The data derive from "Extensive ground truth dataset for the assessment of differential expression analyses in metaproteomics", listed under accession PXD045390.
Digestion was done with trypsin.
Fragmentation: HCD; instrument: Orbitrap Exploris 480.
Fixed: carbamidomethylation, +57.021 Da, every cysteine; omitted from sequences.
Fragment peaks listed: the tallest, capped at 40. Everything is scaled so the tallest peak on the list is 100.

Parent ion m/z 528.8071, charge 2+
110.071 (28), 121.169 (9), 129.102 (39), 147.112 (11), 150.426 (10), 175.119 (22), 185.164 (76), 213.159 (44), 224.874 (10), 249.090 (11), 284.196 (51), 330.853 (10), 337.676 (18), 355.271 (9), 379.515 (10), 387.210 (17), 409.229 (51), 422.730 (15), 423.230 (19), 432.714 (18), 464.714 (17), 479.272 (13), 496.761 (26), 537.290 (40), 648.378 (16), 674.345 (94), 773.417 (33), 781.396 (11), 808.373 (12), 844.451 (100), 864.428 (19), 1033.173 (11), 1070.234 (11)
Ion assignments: y1 +R (175.119), y3 +PH (409.229), y4 +Q (537.290), y5 +H (674.345), y5^2 (337.676), y6 +V (773.417), y6^2 (387.210), y7 +A (844.451), y7^2 (422.730), y8^2 +I (479.272), b2 +VI (213.159), b3 +A (284.196), b6 +VHQ (648.378), a2 (185.164), Imm-H (110.071)
Match: VIAVHQPHR
Probability: 0.99
PTMs: none | Calculated monoisotopic mass: 1055.5988 Da | Share of listed intensity explained: 70% | Bonds covered: 7 of 8 | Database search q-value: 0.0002 | Observed mass: 1055.600 Da | Residues the ladder does not order: P7-H8